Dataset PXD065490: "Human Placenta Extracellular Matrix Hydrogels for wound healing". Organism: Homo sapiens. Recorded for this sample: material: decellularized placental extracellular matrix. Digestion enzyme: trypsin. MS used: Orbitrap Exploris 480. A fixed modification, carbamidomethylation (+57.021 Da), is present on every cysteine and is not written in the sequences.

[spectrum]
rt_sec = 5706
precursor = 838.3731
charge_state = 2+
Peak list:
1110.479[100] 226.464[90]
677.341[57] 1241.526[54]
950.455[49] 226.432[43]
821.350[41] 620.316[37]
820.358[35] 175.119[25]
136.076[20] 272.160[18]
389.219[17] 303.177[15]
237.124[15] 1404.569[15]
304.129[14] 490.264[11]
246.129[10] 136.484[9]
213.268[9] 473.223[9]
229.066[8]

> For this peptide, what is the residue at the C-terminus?
R = arginine.

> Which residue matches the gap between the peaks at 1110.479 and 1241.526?
The interval measures 131.047 and matches methionine (M), residue mass 131.040.

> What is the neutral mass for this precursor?
Result 1674.732 Da; calc: (m/z − 1.00728) × 2.

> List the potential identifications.
IGTYMCICGPGYQR (confidence 0.99)

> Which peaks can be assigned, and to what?
1110.479 [y9], 677.341 [y6], 1241.526 [y10], 950.455 [y8], 620.316 [y5], 175.119 [y1], 136.076 [imm(Y)], 272.160 [b3], 303.177 [y2], 1404.569 [y11]